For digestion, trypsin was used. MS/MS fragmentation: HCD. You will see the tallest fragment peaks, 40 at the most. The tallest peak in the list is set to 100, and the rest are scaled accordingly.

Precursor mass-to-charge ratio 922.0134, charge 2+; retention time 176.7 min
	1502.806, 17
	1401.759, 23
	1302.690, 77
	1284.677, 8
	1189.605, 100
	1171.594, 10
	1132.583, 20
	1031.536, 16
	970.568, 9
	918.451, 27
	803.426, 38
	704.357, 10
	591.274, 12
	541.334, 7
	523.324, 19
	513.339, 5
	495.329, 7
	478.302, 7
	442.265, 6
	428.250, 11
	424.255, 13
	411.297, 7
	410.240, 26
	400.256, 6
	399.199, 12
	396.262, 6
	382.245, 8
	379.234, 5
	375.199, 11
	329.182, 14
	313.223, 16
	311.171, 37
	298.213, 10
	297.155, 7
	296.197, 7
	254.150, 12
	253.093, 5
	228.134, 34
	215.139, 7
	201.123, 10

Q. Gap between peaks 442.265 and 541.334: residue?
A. It works out to 99.069, which fits valine (V) (residue mass 99.068).

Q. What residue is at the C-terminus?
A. Arginine, R.

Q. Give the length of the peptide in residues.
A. 18 residues in total.

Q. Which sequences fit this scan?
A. IGGLTVLGTIDVISEAER
Match probability: 0.99

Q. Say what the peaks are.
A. 201.123 = int. TV; 215.139 = int. LT; 228.134 = b3; 329.182 = int. GGLT; 375.199 = y3; 424.255 = b5-H2O; 442.265 = b5; 513.339 = a6; 523.324 = b6-H2O; 541.334 = b6; 591.274 = y5; 704.357 = y6; 803.426 = y7; 918.451 = y8; 1031.536 = y9; 1132.583 = y10; 1171.594 = y11-H2O; 1189.605 = y11; 1284.677 = y12-H2O; 1302.690 = y12; 1401.759 = y13; 1502.806 = y14

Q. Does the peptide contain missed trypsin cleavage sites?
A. None present.

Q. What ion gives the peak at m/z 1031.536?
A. m/z 1031.536 is assigned as y9, that is, the last 9 residues (IDVISEAER), charge 1+.

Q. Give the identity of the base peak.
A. m/z 1189.605 is y11: the last 11 residues (GTIDVISEAER), charge 1+.

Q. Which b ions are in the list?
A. b3, b5 and b6.